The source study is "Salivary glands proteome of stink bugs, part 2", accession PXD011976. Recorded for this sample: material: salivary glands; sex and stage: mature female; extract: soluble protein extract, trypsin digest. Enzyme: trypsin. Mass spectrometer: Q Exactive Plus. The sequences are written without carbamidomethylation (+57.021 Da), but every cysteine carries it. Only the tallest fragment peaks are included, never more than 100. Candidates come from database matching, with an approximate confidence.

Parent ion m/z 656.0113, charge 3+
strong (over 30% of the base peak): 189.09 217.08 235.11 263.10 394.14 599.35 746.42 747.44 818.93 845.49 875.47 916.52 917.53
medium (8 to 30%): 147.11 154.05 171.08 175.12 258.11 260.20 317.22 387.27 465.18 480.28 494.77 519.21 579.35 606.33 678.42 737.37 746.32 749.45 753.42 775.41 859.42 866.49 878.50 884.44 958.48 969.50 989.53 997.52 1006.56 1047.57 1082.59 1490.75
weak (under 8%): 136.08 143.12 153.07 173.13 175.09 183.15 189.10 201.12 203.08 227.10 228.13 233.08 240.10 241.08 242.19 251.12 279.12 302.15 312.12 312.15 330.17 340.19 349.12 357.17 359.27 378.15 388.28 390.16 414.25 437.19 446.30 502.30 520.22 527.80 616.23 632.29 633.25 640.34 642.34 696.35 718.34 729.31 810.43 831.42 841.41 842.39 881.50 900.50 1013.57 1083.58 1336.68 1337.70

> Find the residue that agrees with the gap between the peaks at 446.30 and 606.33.
Taking the difference yields 160.03, in agreement with cysteine (C) with carbamidomethylation, residue mass 160.03.

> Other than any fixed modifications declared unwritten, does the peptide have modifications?
No.

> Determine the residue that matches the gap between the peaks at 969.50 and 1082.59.
The residue matching the gap of 113.09 is leucine or isoleucine (L/I), residue mass 113.08.

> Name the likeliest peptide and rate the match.
SELSGRPLELFMCSVLK 0.99

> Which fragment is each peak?
y(15) 2+ = 875.47 | a(2) = 189.09 | b(2) = 217.08 | y(14) 2+ = 818.93 | y(6) = 737.37 | y(2) = 260.20 | y(7) = 884.44 | b(9) = 969.50 | y(1) = 147.11 | y(13) 2+ = 775.41 | y(5) = 606.33 | b(10) = 1082.59 | y(8) = 997.52 | y(4) = 446.30 | b(3) = 330.17 | int PLE = 340.19 | y(3) = 359.27 | b(3)-H2O = 312.15 | y(2)-H2O = 242.19 | int LSGR = 414.25
Probable co-eluting peptide: DFMAVFPDIVR, charge 2, m/z 655.33; its peaks: y(1) = 175.12 | b(2) = 263.10 | y(3) = 387.27 | b(3) = 394.14 | b(4) = 465.18 | y(4) = 502.30 | y(5) = 599.35 | y(6) = 746.42 | y(7) = 845.49 | y(8) = 916.52 | y(9) = 1047.57